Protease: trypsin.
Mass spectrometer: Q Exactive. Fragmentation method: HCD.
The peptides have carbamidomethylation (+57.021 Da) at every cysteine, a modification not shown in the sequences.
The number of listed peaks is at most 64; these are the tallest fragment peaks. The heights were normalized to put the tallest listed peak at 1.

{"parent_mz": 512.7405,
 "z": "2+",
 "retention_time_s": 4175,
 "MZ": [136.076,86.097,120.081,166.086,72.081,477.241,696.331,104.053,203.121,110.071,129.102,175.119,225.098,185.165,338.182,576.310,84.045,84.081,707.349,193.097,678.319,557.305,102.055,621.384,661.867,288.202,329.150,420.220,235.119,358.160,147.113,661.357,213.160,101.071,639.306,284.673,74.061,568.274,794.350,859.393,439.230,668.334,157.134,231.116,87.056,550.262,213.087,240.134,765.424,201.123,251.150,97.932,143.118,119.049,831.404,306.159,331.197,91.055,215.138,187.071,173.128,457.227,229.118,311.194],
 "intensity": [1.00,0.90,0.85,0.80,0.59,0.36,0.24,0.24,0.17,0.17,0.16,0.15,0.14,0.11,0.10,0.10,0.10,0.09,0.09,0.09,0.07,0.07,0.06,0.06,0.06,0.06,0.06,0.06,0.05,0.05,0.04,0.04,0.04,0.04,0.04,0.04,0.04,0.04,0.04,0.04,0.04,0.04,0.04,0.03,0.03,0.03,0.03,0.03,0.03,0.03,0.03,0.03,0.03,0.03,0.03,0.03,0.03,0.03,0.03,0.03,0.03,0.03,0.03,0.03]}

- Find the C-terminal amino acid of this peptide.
  Residue: phenylalanine (F).

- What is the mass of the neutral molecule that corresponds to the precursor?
  Using (m/z − 1.00728) × 2, the mass is 1023.466 Da.

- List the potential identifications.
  {"SHLTEAGYF": "near certain, 99%"}

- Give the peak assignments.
  136.076 = Y immonium | 86.097 = L/I immonium | 120.081 = F immonium | 166.086 = y1 | 696.331 = b7 | 110.071 = H immonium | 225.098 = b2 | 338.182 = b3 | 84.045 = E-H2O immonium | 678.319 = b7-H2O | 102.055 = E immonium | 329.150 = y2 | 639.306 = b6 | 74.061 = T immonium | 568.274 = b5 | 859.393 = b8 | 439.230 = b4 | 668.334 = a7 | 550.262 = b5-H2O | 251.150 = internal HL | 831.404 = a8 | 215.138 = internal LT

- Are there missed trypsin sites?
  Zero.

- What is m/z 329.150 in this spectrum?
  At m/z 329.150 the ion is y2, which denotes the last 2 residues (YF), charge 1+.

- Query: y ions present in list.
  y1 and y2.